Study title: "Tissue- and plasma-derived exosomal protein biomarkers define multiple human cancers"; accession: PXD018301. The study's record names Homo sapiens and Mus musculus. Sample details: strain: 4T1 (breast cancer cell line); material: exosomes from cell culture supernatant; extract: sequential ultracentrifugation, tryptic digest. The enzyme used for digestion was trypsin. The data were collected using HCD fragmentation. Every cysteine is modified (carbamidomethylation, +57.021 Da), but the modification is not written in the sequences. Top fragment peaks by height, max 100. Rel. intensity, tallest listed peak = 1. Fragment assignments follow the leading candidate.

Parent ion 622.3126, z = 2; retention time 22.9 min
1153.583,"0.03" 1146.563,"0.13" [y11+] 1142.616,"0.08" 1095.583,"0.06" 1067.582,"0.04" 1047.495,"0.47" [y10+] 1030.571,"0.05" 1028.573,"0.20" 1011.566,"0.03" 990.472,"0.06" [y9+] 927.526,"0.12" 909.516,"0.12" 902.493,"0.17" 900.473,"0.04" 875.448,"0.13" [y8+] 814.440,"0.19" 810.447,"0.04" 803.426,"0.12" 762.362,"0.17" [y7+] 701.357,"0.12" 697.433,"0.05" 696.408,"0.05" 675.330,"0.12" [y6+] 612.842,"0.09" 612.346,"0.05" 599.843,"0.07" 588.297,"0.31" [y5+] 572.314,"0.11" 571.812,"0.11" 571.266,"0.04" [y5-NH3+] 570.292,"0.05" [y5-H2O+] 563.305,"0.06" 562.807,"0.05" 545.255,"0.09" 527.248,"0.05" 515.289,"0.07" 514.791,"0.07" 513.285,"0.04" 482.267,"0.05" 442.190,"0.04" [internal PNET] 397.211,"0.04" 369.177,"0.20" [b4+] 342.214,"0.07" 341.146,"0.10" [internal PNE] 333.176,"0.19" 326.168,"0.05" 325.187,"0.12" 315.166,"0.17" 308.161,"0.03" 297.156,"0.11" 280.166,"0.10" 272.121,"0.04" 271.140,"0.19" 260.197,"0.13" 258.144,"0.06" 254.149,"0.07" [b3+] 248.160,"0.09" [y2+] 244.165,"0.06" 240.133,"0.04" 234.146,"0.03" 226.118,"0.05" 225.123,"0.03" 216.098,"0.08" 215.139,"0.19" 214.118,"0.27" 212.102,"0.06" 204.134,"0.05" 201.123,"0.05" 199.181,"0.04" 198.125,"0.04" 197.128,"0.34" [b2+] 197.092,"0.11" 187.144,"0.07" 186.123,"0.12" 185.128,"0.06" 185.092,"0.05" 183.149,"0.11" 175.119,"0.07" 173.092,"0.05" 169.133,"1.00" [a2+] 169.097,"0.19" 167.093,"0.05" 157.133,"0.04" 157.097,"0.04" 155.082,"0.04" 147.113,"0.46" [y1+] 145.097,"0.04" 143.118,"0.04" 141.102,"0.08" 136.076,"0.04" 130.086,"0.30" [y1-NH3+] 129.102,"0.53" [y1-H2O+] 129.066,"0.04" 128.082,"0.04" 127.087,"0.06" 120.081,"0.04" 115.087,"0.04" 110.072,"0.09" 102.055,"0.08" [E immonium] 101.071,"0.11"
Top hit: PVGDLSSPNETK 0.99
Chemical formula: C52H86N14O21 | Error: +1.2 ppm | Explained intensity: 43% | Backbone bonds with an ion: 9 of 11 | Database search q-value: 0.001 | Observed mass: 1242.611 Da | Residues the ladder does not order: P8-E10